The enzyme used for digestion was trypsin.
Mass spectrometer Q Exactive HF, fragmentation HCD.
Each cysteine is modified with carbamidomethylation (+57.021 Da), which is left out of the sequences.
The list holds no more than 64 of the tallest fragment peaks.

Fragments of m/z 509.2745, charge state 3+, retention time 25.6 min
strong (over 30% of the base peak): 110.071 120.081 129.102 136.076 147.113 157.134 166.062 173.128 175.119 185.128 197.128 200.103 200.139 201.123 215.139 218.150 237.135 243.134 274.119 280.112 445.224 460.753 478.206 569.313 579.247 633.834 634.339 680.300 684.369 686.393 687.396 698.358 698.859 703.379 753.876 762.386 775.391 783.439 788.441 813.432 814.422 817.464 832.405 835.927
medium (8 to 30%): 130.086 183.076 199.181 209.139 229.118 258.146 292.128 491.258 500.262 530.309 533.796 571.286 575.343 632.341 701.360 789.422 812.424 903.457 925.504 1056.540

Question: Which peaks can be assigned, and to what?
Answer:
* 110.071 = imm(H)
* 129.102 = y1-H2O
* 130.086 = y1-NH3
* 147.113 = y1
* 215.139 = a2
* 243.134 = b2
* 569.313 = y5
* 633.834 = y11-NH3++
* 634.339 = y11-NH3++ isotope
* 698.358 = y12-NH3++
* 698.859 = y12-NH3++ isotope
* 812.424 = y7
* 925.504 = y8
* 1056.540 = y9

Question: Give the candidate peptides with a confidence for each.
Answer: LENLMLDKDGHIK
Probability: 99%

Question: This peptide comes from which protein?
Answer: RAC-alpha serine/threonine-protein kinase (AKT1, Q01314), residues 277 to 289 (not unique: other genes encoding it, 2).